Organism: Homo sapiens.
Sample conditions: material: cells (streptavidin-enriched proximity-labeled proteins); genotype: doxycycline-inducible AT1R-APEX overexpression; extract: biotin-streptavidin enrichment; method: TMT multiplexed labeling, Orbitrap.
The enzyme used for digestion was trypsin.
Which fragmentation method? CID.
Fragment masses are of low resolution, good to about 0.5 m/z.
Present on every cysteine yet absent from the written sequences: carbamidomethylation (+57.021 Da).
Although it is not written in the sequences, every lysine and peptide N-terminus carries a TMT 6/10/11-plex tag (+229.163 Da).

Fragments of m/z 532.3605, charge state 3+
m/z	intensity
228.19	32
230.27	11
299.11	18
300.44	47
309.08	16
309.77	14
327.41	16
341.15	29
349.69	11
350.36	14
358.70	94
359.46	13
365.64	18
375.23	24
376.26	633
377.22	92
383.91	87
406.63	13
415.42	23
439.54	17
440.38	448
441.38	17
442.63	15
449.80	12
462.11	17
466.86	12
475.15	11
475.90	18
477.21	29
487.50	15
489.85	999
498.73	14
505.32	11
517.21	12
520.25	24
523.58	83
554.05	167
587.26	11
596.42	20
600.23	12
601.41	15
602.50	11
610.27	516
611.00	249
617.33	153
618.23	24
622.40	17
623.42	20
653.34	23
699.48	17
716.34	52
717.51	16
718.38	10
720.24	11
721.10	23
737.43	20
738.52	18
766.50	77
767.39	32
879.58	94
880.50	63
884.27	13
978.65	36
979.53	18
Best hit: LPNVLIVQLK
P(correct): 99%
Calculated mass: 1594.0587 Da
Precursor mass error: +0.6 ppm
Share of listed intensity explained: 78%
Bond coverage: 6 of 9
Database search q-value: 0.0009
Taxon: Homo sapiens
Order taken from the database: L1-V4
Explained peaks: 489.85 is b7²⁺; 376.26 is y1; 610.27 is b9²⁺; 440.38 is b2 or b6²⁺; 554.05 is b8²⁺; 617.33 is y3; 358.70 is y4²⁺; 879.58 is b6; 377.22 is y1 isotope; 383.91 is b5²⁺; 766.50 is b5; 880.50 is b6 isotope; 716.34 is y4; 978.65 is b7; 767.39 is b5 isotope; 618.23 is y3 isotope; 415.42 is y5²⁺; 653.34 is b4; 979.53 is b7 isotope; 717.51 is y4 isotope